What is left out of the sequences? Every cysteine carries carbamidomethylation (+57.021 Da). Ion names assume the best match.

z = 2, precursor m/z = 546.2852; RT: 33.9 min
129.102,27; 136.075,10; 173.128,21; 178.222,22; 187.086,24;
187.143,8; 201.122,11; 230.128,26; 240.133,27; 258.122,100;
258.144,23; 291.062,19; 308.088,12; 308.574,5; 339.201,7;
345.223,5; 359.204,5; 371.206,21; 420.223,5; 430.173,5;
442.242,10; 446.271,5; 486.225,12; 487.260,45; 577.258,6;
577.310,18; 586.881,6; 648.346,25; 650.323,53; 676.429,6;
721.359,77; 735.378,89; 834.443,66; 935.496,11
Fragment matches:
mz,ion
359.204,y3 +SPR
487.260,y5 +GA
650.323,y6 +Y
721.359,y7 +A
834.443,y8 +I
258.122,b2 +AW
371.206,b3 +I
442.242,b4 +A
230.128,a2
136.075,Y immonium
Possible peptides:
#1 AWIAYGASPR: 0.99
PTMs: none
Calculated monoisotopic mass: 1090.5560 Da
Precursor mass error: -0.1 ppm
Share of listed intensity explained: 51%
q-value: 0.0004
Observed mass: 1090.556 Da
Stretches of unproven order: A1-W2, G6-A7, S8-R10

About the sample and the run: The biological source of the sample is Mycolicibacterium smegmatis. Recorded for this sample: material: cells; genotype: CarD-FLAG; treatment: anhydrotetracycline induction; dose: 1 ng/mL anhydrotetracycline; time: stationary phase (24 h); medium: Middlebrook 7H9 with 0.2% glycerol and 0.05% Tween 80; extract: anti-FLAG immunoprecipitation eluate. Enzymatic digestion was performed using trypsin. Instrument: Orbitrap Fusion Lumos (fragmentation by HCD).